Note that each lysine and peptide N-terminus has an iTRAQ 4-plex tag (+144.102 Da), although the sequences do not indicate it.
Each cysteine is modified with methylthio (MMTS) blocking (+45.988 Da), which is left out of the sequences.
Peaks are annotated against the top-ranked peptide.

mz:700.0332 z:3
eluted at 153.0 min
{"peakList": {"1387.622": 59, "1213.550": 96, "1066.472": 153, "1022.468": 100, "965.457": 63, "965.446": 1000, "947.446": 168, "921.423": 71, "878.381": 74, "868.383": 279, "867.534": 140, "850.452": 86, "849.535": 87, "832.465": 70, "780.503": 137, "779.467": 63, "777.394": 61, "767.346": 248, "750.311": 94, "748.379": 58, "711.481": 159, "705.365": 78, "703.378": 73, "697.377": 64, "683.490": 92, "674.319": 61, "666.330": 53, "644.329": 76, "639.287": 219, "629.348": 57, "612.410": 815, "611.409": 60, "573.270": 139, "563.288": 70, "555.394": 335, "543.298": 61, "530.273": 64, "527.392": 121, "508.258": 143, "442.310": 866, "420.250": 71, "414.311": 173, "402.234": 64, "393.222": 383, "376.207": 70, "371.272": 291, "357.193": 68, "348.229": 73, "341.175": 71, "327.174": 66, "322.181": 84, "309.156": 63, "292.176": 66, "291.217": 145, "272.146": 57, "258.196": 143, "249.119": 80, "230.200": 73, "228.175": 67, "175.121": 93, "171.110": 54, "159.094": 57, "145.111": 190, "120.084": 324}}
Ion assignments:
  175.121 y1 +R
  322.181 y2 +F
  393.222 y3 +A
  508.258 y4 +D
  639.287 y5 +M
  767.346 y6 +Q
  868.383 y7 +T
  965.446 y8 +P
  1066.472 y9 +T
  1213.550 y10 +F
  1387.622 y12 +SS
  258.196 b1 +I
  371.272 b2 +L
  442.310 b3 +A
  555.394 b4 +I
  612.410 b5 +G
  711.481 b6 +V
  750.311 y6-NH3
  947.446 y8-H2O
  780.503 b7-H2O
  867.534 b8-H2O
  230.200 a1
  414.311 a3
  683.490 a6
  171.110 internal IG
  249.119 internal FT
  120.084 imm F
Leading candidate: ILAIGVSSFTPTQMDAFR (0.99)
Bond coverage: 16 of 17
Measured neutral mass: 2097.078 Da
Order not fixed by the main ion series: none

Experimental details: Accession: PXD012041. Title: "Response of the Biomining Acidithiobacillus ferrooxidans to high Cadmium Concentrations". Source species: Acidithiobacillus ferrooxidans ATCC 53993. Sample details: strain: ATCC 53993; material: cells; itraq mix: control (114), adapted to 100 mM CdSO4 (115), 60 min shock in 75 mM CdSO4 (116). Digestion protease: trypsin. Acquired on TripleTOF 5600.